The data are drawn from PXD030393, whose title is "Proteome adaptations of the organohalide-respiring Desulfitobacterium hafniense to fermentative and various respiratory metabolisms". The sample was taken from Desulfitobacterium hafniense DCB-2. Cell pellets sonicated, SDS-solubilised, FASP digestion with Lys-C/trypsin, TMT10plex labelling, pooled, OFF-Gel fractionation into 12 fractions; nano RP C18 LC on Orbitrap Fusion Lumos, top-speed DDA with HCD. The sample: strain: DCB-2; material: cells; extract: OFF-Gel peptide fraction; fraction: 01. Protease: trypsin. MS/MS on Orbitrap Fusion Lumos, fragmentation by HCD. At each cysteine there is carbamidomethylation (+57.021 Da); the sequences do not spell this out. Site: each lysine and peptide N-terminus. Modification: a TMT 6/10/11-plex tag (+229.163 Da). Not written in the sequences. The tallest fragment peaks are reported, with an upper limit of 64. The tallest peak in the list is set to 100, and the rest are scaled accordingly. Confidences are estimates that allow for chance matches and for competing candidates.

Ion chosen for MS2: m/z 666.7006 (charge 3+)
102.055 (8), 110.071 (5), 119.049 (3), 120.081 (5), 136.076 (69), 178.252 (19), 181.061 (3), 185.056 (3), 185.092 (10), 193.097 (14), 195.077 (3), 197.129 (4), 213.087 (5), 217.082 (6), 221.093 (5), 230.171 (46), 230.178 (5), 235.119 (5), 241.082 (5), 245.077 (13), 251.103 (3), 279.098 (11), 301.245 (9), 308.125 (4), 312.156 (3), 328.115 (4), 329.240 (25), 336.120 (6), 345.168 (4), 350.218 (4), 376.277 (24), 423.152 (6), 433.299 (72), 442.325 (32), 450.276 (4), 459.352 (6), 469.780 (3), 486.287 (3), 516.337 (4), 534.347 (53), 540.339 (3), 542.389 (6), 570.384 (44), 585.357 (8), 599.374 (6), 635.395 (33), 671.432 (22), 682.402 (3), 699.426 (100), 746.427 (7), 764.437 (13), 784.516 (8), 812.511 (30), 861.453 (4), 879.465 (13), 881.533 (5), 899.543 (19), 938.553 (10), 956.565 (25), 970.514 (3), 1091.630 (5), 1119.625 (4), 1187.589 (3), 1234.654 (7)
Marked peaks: 102.055: Imm-E, 136.076: Imm-Y, 193.097: internal GY-CO, 217.082: internal DE-CO, 221.093: internal GY, 230.171: whole tag, 245.077: internal DE, 251.103: internal YD-CO, 279.098: internal YD, 301.245: a1, 308.125: internal SGY, 329.240: b1, 336.120: internal GYD, 376.277: y1, 423.152: internal SGYD, 433.299: y2, 442.325: b2, 516.337: y3-H2O, 534.347: y3, 542.389: a3, 570.384: b3, 635.395: y4, 671.432: a4, 682.402: b4-NH3, 699.426: b4, 746.427: y5-H2O, 764.437: y5, 784.516: a5, 812.511: b5, 861.453: y6-H2O, 879.465: y6, 881.533: b6-H2O, 899.543: b6, 938.553: b7-H2O, 956.565: b7, 1091.630: a8, 1119.625: b8, 1234.654: b9
Assignment: VLQEISGYDETTGK (99%)
Molecular formula: C82[13C]8H146N18[15N]2O30 | Calculated mass: 1997.0723 Da | Precursor mass error: +3.8 ppm | Matched intensity: 86% | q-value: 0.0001 | Taxon: Desulfitobacterium hafniense | Precursor neutral mass: 1997.080 Da | Residues whose order the peaks leave open: none